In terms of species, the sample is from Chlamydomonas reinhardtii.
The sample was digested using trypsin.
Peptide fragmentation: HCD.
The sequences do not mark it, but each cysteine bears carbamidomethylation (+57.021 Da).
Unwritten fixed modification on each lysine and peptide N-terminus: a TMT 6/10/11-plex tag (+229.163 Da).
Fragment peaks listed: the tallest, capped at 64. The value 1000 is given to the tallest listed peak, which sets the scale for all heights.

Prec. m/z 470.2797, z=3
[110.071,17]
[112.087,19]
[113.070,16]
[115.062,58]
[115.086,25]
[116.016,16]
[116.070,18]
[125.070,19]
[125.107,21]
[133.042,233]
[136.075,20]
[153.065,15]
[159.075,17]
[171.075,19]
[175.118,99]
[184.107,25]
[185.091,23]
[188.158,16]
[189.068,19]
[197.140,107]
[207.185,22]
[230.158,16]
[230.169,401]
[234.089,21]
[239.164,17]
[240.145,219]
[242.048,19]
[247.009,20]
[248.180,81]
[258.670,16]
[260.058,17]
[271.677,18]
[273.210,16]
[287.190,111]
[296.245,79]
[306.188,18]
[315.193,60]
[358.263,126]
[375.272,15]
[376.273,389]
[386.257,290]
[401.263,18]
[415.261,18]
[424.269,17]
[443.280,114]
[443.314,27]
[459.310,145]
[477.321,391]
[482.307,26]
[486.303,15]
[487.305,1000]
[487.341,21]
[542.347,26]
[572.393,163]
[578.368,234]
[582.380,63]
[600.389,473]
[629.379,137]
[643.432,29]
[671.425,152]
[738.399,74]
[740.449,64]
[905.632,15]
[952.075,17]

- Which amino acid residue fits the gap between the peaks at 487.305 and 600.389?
  Gap: 113.084 | Match: leucine or isoleucine (L/I) | Residue mass: 113.084

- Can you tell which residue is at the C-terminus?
  Residue: lysine (K).

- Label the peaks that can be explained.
  376.273 y1 +K
477.321 y2 +T
239.164 y2++
578.368 y3 +T
738.399 y4 +C
287.190 b1 +G
386.257 b2 +V
487.305 b3 +T
600.389 b4 +I
671.425 b5 +A
230.158 y2-H2O++
582.380 b4-H2O
358.263 a2
459.310 a3
572.393 a4
643.432 a5
133.042 immonium C(cam)
230.169 cleaved tag

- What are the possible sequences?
  1. GVTIACTTK, 99%

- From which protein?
  Elongation factor Tu, chloroplastic (CHLRE_12g498600v5, A0A2K3D3E1), residues 109 to 117 (not unique: other genes encoding it, 2).

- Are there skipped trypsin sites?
  Missed cleavages: none.

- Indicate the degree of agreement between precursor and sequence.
  That is an error of +0.8 ppm, since the calculated m/z is 470.2793.